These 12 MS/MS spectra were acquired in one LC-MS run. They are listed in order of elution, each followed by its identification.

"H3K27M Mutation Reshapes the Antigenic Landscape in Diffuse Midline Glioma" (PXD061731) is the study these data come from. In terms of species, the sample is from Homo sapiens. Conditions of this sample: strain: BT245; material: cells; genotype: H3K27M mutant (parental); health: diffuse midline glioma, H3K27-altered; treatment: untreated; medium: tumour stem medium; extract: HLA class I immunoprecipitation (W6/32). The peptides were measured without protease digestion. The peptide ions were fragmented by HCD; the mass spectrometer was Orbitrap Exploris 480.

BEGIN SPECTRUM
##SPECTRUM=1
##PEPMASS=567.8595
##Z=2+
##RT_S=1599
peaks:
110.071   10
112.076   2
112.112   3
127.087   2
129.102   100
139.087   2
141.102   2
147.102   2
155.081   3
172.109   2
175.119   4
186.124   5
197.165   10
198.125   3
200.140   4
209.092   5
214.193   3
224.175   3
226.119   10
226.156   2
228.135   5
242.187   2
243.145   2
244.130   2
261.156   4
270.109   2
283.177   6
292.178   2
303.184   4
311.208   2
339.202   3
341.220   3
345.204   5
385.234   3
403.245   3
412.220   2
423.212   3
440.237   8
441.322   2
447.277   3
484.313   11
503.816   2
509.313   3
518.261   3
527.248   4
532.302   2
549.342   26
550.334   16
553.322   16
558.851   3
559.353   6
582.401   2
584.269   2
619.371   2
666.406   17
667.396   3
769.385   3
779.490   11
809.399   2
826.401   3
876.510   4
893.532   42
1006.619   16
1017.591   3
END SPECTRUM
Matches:
- KINLIIHQR (secure)
Modified residues: none
Source protein: Zinc finger protein 777 (ZNF777, Q9ULD5)
Species: Homo sapiens
Order taken from the database: H7-Q8
Fragment matches: 175.119: y1+, 440.237: y3+, 553.322: y4+, 666.406: y5+, 779.490: y6+, 893.532: y7+, 1006.619: y8+, 503.816: y8++, 242.187: b2+, 582.401: b5+, 423.212: y3-NH3+, 876.510: y7-NH3+, 224.175: b2-H2O+, 339.202: b3-NH3+, 226.156: b4-H2O++, 214.193: a2+, 558.851: parent-H2O++, 559.353: parent-NH3++, 341.220: internal INL, 110.071: H immonium

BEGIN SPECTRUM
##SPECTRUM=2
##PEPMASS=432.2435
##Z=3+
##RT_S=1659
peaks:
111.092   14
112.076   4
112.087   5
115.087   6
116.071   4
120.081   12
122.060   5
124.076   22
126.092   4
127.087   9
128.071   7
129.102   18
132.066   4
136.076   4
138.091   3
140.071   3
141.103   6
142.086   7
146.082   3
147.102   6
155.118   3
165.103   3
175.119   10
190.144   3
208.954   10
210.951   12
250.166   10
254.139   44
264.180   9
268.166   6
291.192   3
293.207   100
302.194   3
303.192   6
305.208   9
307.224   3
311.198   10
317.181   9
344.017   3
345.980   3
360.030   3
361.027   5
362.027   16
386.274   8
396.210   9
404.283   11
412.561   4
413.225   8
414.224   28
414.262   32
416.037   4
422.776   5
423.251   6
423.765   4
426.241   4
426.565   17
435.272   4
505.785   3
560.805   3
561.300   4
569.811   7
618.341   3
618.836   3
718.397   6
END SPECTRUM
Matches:
- RQQFGSRFLR (probable)
Modified residues: none
Source protein: tRNA N(3)-cytidine methyltransferase METTL2A (METTL2A, Q96IZ6)
Species: Homo sapiens
Order taken from the database: F4-R7, F8-L9
Fragment matches: 175.119: y1+, 435.272: y3+, 505.785: y8++, 569.811: y9++, 413.225: b3+, 560.805: b9++, 718.397: y6-NH3+, 561.300: y9-NH3++, 426.241: parent-H2O+++, 426.565: parent-NH3+++, 112.087: R-NH3 immonium, 120.081: F immonium

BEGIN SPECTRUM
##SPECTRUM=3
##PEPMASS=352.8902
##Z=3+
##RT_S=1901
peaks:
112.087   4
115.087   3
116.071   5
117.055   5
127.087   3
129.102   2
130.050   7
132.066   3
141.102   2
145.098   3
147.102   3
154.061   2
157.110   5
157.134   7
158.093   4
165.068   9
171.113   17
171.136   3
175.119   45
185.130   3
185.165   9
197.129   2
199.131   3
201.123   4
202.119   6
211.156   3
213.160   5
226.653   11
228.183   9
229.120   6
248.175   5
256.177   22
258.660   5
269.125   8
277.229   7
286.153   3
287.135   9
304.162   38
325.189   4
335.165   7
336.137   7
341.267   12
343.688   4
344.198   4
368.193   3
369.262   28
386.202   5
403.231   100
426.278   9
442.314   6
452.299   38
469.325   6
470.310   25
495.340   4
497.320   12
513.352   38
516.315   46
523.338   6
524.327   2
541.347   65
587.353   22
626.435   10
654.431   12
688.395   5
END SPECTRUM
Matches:
- RVITALVER (secure)
Modified residues: none
Source protein: Kinesin-like protein KIF11 (KIF11, P52732)
Species: Homo sapiens
Order taken from the database: R1-V2
Fragment matches: 175.119: y1+, 304.162: y2+, 403.231: y3+, 202.119: y3++, 516.315: y4+, 258.660: y4++, 587.353: y5+, 688.395: y6+, 256.177: b2+, 369.262: b3+, 470.310: b4+, 541.347: b5+, 654.431: b6+, 157.110: y1-H2O+, 158.093: y1-NH3+, 286.153: y2-H2O+, 287.135: y2-NH3+, 386.202: y3-NH3+, 452.299: b4-H2O+, 226.653: b4-H2O++, 523.338: b5-H2O+, 228.183: a2+, 341.267: a3+, 442.314: a4+, 513.352: a5+, 626.435: a6+, 157.134: internal AL-CO, 185.130: internal AL, 185.165: internal VI-CO, 201.123: internal VE-CO, 213.160: internal VI, 229.120: internal VE, 112.087: R-NH3 immonium

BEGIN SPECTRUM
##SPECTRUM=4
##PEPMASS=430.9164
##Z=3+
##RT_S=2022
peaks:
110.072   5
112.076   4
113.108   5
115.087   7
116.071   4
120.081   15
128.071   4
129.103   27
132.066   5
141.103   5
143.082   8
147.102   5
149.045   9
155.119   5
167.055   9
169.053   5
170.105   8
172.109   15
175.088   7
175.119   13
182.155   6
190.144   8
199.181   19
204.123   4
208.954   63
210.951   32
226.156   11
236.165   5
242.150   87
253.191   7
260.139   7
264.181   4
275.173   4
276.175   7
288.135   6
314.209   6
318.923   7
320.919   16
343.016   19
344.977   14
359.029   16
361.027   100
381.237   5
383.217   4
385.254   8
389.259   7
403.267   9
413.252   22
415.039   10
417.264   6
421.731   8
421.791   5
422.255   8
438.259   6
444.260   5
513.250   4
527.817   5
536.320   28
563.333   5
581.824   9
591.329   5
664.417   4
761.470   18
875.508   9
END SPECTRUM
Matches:
- KTWNPKFTLR (probable)
Modified residues: none
Order taken from the database: T2-W3, F7-L9
Fragment matches: 175.119: y1+, 536.320: y4+, 664.417: y5+, 761.470: y6+, 381.237: y6++, 875.508: y7+, 438.259: y7++, 581.824: y9++, 513.250: b4-NH3+, 120.081: F immonium

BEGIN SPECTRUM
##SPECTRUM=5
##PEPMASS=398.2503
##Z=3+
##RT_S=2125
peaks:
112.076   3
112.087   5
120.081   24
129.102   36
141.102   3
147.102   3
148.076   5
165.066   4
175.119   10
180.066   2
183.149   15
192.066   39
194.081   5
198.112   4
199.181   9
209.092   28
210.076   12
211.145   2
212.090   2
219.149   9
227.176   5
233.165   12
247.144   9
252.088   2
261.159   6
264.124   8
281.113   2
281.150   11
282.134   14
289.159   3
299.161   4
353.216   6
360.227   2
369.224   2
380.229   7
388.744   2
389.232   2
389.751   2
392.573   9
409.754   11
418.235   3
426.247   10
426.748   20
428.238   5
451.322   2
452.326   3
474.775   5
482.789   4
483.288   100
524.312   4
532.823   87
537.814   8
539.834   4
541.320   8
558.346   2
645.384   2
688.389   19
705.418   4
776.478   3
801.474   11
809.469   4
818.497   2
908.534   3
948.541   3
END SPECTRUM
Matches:
- KVFLFIRNR (secure)
Modified residues: none
Source protein: Lysine-specific histone demethylase 1A (KDM1A, O60341)
Species: Homo sapiens
Order taken from the database: I6-R7
Fragment matches: 175.119: y1+, 289.159: y2+, 558.346: y4+, 705.418: y5+, 353.216: y5++, 818.497: y6+, 409.754: y6++, 483.288: y7++, 532.823: y8++, 428.238: y3-NH3+, 541.320: y4-NH3+, 688.389: y5-NH3+, 801.474: y6-NH3+, 948.541: y7-NH3+, 474.775: y7-NH3++, 524.312: y8-NH3++, 211.145: b2-NH3+, 392.573: parent-NH3+++, 219.149: internal VF-CO, 233.165: internal FL-CO, 247.144: internal VF, 261.159: internal FL, 360.227: internal VFL, 112.087: R-NH3 immonium, 120.081: F immonium

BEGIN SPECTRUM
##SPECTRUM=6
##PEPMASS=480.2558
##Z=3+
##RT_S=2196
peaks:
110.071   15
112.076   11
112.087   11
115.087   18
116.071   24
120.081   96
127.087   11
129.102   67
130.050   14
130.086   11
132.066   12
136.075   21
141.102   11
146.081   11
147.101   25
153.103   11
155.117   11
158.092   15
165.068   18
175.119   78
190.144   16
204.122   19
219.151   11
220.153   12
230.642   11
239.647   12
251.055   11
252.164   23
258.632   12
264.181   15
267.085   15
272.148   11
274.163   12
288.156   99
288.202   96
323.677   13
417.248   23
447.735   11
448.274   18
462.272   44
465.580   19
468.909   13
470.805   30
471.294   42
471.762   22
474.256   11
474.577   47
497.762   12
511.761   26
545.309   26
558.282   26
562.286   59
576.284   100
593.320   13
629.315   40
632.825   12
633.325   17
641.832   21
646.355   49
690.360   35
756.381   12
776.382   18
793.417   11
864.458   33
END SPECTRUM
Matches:
- RFRDAFTQELR (secure)
Modified residues: none
Source protein: Protein NCBP2AS2 (NCBP2AS2, Q69YL0)
Species: Homo sapiens
Order taken from the database: F2-R3
Fragment matches: 175.119: y1+, 288.202: y2+, 417.248: y3+, 545.309: y4+, 646.355: y5+, 864.458: y7+, 641.832: y10++, 230.642: b3++, 288.156: b4++, 323.677: b5++, 793.417: b6+, 447.735: b7++, 511.761: b8++, 576.284: b9++, 632.825: b10++, 158.092: y1-NH3+, 633.325: y10-NH3++, 558.282: b4-NH3+, 629.315: b5-NH3+, 776.382: b6-NH3+, 474.256: parent-H2O+++, 474.577: parent-NH3+++, 112.087: R-NH3 immonium, 120.081: F immonium

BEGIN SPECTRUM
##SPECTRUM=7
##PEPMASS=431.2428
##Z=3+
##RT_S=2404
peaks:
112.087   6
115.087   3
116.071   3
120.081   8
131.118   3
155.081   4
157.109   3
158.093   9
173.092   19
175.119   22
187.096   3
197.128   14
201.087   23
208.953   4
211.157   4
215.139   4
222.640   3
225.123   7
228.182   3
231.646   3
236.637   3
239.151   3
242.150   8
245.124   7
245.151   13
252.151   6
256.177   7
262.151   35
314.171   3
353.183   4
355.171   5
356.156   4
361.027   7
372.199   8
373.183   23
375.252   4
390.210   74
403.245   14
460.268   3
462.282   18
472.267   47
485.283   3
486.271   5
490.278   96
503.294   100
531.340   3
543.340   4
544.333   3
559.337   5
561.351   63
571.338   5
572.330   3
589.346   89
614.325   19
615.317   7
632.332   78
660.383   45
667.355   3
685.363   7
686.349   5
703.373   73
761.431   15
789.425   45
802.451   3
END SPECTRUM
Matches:
- RVFSVAELQSR (secure)
Modified residues: none
Source protein: Trafficking protein particle complex subunit 5 (TRAPPC5, Q8IUR0)
Species: Homo sapiens
Order taken from the database: R1-V2
Fragment matches: 175.119: y1+, 262.151: y2+, 390.210: y3+, 503.294: y4+, 252.151: y4++, 632.332: y5+, 703.373: y6+, 256.177: b2+, 403.245: b3+, 490.278: b4+, 589.346: b5+, 660.383: b6+, 789.425: b7+, 157.109: y1-H2O+, 158.093: y1-NH3+, 245.124: y2-NH3+, 372.199: y3-H2O+, 373.183: y3-NH3+, 187.096: y3-NH3++, 485.283: y4-H2O+, 486.271: y4-NH3+, 614.325: y5-H2O+, 685.363: y6-H2O+, 686.349: y6-NH3+, 239.151: b2-NH3+, 120.081: b2-NH3++, 472.267: b4-H2O+, 236.637: b4-H2O++, 571.338: b5-H2O+, 228.182: a2+, 375.252: a3+, 462.282: a4+, 561.351: a5+, 761.431: a7+, 173.092: internal AE-CO, 201.087: internal AE, 242.150: internal LQ, 314.171: internal AEL, 112.087: R-NH3 immonium

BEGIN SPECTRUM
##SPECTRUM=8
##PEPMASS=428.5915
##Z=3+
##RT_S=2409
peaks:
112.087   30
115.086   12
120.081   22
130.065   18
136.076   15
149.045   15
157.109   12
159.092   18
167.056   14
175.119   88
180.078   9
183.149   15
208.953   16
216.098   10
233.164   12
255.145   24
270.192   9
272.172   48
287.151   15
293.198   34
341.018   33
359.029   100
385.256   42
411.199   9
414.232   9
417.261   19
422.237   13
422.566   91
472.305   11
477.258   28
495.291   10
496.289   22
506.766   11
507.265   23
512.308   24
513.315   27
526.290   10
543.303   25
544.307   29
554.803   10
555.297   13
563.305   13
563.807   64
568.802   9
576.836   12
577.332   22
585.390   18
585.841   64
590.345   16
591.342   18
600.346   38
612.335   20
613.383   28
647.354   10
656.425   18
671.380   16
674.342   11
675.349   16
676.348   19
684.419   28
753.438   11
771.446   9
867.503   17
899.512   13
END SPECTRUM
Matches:
- LFRPVASQLPR (secure)
Modified residues: none
Source protein: Prohibitin 1 (PHB1, P35232)
Species: Homo sapiens
Order taken from the database: P4-V5
Fragment matches: 175.119: y1+, 272.172: y2+, 385.256: y3+, 513.315: y4+, 600.346: y5+, 671.380: y6+, 867.503: y8+, 512.308: y9++, 585.841: y10++, 417.261: b3+, 613.383: b5+, 684.419: b6+, 771.446: b7+, 899.512: b8+, 157.109: y1-H2O+, 255.145: y2-NH3+, 496.289: y4-NH3+, 576.836: y10-H2O++, 577.332: y10-NH3++, 753.438: b7-H2O+, 233.164: a2+, 585.390: a5+, 656.425: a6+, 112.087: R-NH3 immonium, 120.081: F immonium

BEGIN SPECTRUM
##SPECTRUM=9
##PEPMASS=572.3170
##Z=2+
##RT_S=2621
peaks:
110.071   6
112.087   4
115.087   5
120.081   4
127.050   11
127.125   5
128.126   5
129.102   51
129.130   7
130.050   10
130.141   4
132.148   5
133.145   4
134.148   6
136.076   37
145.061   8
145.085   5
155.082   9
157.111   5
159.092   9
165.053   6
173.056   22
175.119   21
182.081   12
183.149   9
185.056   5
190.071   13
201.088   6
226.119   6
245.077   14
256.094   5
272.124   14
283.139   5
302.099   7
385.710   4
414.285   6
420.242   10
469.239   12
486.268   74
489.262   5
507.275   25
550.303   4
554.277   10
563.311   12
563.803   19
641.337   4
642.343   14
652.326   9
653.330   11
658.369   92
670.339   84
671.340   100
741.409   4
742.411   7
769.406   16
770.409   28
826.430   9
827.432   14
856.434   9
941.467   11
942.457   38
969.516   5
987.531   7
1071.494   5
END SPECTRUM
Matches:
- RTLDPSWLR (secure)
Modified residues: none
Source protein: Mitochondrial potassium channel ATP-binding subunit (ABCB8, Q9NUT2)
Species: Homo sapiens
Order taken from the database: T2-D4, P5-W7
Fragment matches: 175.119: y1+, 658.369: y5+, 987.531: y8+, 486.268: b4+, 856.434: b7+, 969.516: b8+, 641.337: y5-NH3+, 469.239: b4-NH3+, 653.330: b6-NH3+, 563.311: parent-H2O++, 563.803: parent-NH3++, 112.087: R-NH3 immonium, 159.092: W immonium

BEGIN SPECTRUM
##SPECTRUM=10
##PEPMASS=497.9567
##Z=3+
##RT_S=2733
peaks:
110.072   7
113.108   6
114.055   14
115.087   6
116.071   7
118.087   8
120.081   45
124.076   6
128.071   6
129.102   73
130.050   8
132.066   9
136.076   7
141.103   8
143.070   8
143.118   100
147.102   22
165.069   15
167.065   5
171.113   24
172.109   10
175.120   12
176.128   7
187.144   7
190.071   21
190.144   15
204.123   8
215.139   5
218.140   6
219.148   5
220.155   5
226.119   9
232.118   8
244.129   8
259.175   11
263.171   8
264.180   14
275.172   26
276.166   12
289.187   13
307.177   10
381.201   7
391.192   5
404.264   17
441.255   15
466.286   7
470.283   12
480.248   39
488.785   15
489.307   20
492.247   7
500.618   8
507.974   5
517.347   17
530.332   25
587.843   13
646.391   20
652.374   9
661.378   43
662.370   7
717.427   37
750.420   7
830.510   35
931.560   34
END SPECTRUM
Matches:
- AVFDKTLAELKTR (secure)
Modified residues: none
Source protein: Activating transcription factor 7-interacting protein 1 (ATF7IP, Q6VMQ6)
Species: Homo sapiens
Order taken from the database: A1-V2
Fragment matches: 175.120: y1+, 276.166: y2+, 404.264: y3+, 517.347: y4+, 259.175: y4++, 646.391: y5+, 717.427: y6+, 830.510: y7+, 931.560: y8+, 466.286: y8++, 530.332: y9++, 587.843: y10++, 661.378: y11++, 441.255: y11+++, 171.113: b2+, 652.374: y11-H2O++, 143.118: a2+, 187.144: internal TL-CO, 215.139: internal TL, 244.129: internal DK, 492.247: internal FDKT, 120.081: F immonium

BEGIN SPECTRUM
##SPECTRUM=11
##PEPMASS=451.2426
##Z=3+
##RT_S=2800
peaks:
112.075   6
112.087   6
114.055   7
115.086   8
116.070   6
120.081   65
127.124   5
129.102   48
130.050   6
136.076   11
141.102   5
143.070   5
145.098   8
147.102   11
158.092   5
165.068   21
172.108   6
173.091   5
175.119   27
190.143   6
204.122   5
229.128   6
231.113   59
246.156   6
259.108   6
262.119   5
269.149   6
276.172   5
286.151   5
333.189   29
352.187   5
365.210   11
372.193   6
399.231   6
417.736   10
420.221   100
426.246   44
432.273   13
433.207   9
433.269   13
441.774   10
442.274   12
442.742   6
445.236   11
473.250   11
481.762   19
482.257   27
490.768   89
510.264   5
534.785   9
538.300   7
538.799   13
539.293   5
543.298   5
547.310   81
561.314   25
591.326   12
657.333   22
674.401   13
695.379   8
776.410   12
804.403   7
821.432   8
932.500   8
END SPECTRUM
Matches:
- [Gln->pyro-Glu]-QFLERFKSSAR (secure)
Modified residues: cyclisation to pyroglutamate on the N-terminus
Source protein: Signal recognition particle receptor subunit beta (SRPRB, Q9Y5M8)
Species: Homo sapiens
Order taken from the database: Q1-F2
Fragment matches: 175.119: y1+, 246.156: y2+, 333.189: y3+, 420.221: y4+, 695.379: y6+, 426.246: y7++, 490.768: y8++, 547.310: y9++, 365.210: y9+++, 259.108: b2+, 372.193: b3+, 657.333: b5+, 804.403: b6+, 932.500: b7+, 158.092: y1-NH3+, 229.128: y2-NH3+, 417.736: y7-NH3++, 481.762: y8-H2O++, 482.257: y8-NH3++, 538.300: y9-H2O++, 538.799: y9-NH3++, 231.113: a2+, 776.410: a6+, 445.236: parent-H2O+++, 276.172: internal FK, 286.151: internal ER, 432.273: internal RFK, 561.314: internal ERFK, 112.087: R-NH3 immonium, 120.081: F immonium

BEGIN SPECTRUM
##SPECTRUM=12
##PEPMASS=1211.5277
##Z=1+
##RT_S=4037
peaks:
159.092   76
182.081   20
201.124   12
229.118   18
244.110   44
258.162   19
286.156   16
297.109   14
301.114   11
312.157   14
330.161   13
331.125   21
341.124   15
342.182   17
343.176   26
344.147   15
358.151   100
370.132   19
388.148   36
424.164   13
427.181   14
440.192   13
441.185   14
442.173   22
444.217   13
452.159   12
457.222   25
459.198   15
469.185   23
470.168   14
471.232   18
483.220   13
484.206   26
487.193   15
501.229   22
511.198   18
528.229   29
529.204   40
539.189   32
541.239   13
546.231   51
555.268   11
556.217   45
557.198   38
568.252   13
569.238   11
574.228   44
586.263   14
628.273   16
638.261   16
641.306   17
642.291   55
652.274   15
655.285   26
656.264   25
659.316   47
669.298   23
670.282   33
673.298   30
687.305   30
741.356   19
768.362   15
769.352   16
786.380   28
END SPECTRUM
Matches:
- ISENGWVEDY (secure)
Modified residues: none
Source protein: E3 ubiquitin-protein ligase CHIP (STUB1, Q9UNE7)
Species: Homo sapiens
Order taken from the database: I1-S2, N4-G5
Fragment matches: 182.081: y1+, 297.109: y2+, 201.124: b2+, 330.161: b3+, 501.229: b5+, 687.305: b6+, 786.380: b7+, 483.220: b5-H2O+, 484.206: b5-NH3+, 669.298: b6-H2O+, 670.282: b6-NH3+, 768.362: b7-H2O+, 769.352: b7-NH3+, 659.316: a6+, 301.114: internal ENG, 331.125: internal SEN, 343.176: internal GWV, 344.147: internal VED, 358.151: internal NGW, 388.148: internal SENG, 457.222: internal NGWV, 487.193: internal ENGW, 159.092: W immonium